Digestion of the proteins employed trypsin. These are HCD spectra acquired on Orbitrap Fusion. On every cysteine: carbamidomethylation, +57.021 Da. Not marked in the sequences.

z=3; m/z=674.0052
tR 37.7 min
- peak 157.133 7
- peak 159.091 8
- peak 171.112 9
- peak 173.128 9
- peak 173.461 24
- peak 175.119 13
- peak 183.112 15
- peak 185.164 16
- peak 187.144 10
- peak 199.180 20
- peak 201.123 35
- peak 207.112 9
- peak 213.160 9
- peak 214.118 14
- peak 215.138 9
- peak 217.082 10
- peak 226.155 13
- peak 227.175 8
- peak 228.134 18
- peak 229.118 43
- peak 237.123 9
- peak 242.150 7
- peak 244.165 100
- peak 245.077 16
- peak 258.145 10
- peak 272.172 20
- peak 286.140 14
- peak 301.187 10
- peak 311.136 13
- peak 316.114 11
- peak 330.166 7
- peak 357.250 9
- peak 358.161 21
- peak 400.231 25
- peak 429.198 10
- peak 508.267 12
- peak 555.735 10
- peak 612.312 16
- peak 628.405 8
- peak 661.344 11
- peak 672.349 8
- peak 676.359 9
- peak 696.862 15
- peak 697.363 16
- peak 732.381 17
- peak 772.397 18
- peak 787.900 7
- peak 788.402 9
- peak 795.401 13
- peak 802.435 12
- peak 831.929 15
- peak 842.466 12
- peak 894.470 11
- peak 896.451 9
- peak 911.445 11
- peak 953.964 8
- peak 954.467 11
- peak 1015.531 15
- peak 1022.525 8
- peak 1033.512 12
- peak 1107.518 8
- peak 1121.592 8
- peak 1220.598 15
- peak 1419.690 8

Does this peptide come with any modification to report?
Negative.

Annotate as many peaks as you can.
ion	m/z
a2	201.123
internal VGG	214.118
y2-18	226.155
b2	229.118
y2	244.165
internal DEA	316.114
a3	330.166
y3	357.250
b3	358.161
b4	429.198
y13^2+	661.344
y14^2+	696.862
y14^2+ isotope	697.363
y15^2+	732.381
y16-17^2+	787.900
y16-17^2+ isotope	788.402
y17^2+	831.929
y8	842.466
y18^2+	896.451
y19^2+	953.964
y19^2+ isotope	954.467

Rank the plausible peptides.
LDEAQAAGADHVGGEELIPK
Confidence in the match: secure

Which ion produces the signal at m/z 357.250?
The signal at m/z 357.250 is annotated y3: the last 3 residues (IPK), charge 1+.

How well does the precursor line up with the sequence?
Error in ppm: +1.4 (calculated m/z 674.0042).